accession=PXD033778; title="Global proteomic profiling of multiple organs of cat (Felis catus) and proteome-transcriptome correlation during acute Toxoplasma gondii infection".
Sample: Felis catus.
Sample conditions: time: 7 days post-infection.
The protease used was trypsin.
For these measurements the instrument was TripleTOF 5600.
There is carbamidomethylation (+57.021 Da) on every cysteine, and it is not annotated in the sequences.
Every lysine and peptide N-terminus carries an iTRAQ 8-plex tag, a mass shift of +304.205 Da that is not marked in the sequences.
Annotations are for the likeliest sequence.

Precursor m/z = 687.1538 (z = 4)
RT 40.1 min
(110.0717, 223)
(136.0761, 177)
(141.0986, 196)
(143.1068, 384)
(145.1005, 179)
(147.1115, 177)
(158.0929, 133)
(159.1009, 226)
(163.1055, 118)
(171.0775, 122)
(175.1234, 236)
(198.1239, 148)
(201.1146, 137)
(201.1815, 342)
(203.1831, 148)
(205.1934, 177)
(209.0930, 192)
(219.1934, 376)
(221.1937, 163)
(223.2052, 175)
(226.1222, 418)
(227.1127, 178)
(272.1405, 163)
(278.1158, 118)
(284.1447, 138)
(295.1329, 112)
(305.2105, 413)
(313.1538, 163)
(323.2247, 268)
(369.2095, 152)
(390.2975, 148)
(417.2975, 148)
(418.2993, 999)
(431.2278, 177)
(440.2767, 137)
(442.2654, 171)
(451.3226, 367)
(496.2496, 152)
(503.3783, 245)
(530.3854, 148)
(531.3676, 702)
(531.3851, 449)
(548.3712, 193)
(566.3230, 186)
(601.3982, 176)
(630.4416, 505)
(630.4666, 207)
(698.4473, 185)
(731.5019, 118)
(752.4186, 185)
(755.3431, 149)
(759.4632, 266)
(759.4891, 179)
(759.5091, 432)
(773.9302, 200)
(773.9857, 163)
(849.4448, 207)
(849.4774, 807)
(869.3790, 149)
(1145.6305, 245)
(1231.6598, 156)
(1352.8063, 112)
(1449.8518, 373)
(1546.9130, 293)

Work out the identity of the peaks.
566.3230: y4+, 752.4186: y6+ +SV, 849.4774: y7+ +P, 1352.8063: y9+ +AK, 1449.8518: y10+ +P, 1546.9130: y11+ +P, 418.2993: b1+ +L, 531.3851: b2+ +L, 630.4416: b3+ +V, 759.4891: b4+ +E, 158.0929: y1-NH3+, 390.2975: a1+, 503.3783: a2+, 731.5019: a4+, 313.1538: internal PQS, 431.2278: internal PSVF, 601.3982: internal PAK

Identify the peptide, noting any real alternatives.
LLVEPQSQPPAKPSVFIMR, secure, 99%

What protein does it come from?
Immunoglobulin C1-set domain-containing protein (TRDC, A0ABI7YXK3), residues 17 to 35.

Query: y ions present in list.
y4, y6, y7, y9, y10 and y11.